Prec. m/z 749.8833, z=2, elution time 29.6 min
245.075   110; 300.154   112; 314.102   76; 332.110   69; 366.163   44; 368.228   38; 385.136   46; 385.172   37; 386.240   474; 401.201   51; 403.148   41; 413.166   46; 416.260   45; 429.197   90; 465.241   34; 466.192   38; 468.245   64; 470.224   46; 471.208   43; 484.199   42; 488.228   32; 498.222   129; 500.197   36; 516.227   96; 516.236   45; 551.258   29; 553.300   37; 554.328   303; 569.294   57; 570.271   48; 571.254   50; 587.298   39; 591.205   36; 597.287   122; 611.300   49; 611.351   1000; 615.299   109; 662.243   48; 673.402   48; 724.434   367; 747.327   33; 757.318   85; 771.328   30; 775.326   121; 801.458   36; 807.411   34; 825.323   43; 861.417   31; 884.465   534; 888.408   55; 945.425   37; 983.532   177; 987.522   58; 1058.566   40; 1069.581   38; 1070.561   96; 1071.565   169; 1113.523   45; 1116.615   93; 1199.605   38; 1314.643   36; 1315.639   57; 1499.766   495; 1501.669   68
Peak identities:
y4: 386.240
y6 +PA: 554.328
y7 +G: 611.351
y8 +I: 724.434
y9 +C(+57.02): 884.465
y10 +V: 983.532
y11 +S: 1070.561
y12 +E: 1199.605
y13 +D: 1314.643
b3 +LAD: 300.154
b4 +E: 429.197
b5 +S: 516.227
b6 +V: 615.299
b7 +C(+57.02): 775.326
b8 +I: 888.408
b9 +G: 945.425
b11 +PA: 1113.523
y4-18: 368.228
b5-18: 498.222
b6-18: 597.287
b7-18: 757.318
a4: 401.201
a6: 587.298
a7: 747.327
DE internal: 245.075
DES internal: 332.110
ADES internal: 403.148
y13 iso1: 1315.639
Match: LADESVC(+57.02)IGPAPAAK, probability 99%
Formula: C64H107N17O22S; Intensity explained: 67%; Cleavages seen: 9 of 14; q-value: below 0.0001; Protein match: Biotin carboxylase (CCNA_01961, A0A0H3CAS3); Residues: 44-58; Organism: Caulobacter vibrioides

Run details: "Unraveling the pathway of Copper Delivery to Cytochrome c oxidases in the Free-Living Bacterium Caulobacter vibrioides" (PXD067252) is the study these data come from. The biological source of the sample is Caulobacter vibrioides NA1000. Recorded for this sample: strain: NA1000; material: whole cells. Peptides were produced with trypsin as the protease. Instrument = timsTOF Pro.